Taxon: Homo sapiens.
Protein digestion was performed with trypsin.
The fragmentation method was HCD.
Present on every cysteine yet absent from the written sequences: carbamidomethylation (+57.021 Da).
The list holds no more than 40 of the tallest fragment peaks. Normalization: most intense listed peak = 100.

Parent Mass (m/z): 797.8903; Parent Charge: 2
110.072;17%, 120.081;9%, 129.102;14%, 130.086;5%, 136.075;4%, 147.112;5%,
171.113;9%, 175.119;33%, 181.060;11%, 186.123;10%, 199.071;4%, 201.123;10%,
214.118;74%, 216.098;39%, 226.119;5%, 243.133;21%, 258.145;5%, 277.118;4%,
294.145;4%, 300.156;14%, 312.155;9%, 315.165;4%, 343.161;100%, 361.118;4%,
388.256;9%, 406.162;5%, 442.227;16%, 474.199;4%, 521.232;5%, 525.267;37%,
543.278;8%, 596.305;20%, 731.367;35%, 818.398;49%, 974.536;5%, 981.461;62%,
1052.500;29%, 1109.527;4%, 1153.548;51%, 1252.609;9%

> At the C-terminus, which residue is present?
Arginine, symbol R.

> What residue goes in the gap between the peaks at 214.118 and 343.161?
A gap of 129.043 fits glutamate (E), residue mass 129.043.

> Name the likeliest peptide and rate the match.
- [+43.0058]-GLEVTAYSPLGSSDR, 99%

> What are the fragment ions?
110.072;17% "?", 120.081;9% "?", 129.102;14% "?", 130.086;5% "?", 136.075;4% "imm. Y", 147.112;5% "?",
171.113;9% "internal-LG", 175.119;33% "y1", 181.060;11% "?", 186.123;10% "a2", 199.071;4% "?", 201.123;10% "internal-VT",
214.118;74% "b2", 216.098;39% "?", 226.119;5% "?", 243.133;21% "internal-LE", 258.145;5% "internal-LGS", 277.118;4% "?",
294.145;4% "?", 300.156;14% "?", 312.155;9% "?", 315.165;4% "a3", 343.161;100% "b3", 361.118;4% "?",
388.256;9% "?", 406.162;5% "?", 442.227;16% "b4", 474.199;4% "?", 521.232;5% "y5", 525.267;37% "b5-H2O",
543.278;8% "b5", 596.305;20% "b6-H2O", 731.367;35% "y7", 818.398;49% "y8", 974.536;5% "?", 981.461;62% "y9",
1052.500;29% "y10", 1109.527;4% "?", 1153.548;51% "y11", 1252.609;9% "y12"

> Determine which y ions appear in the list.
y1, y5, y7, y8, y9, y10, y11 and y12.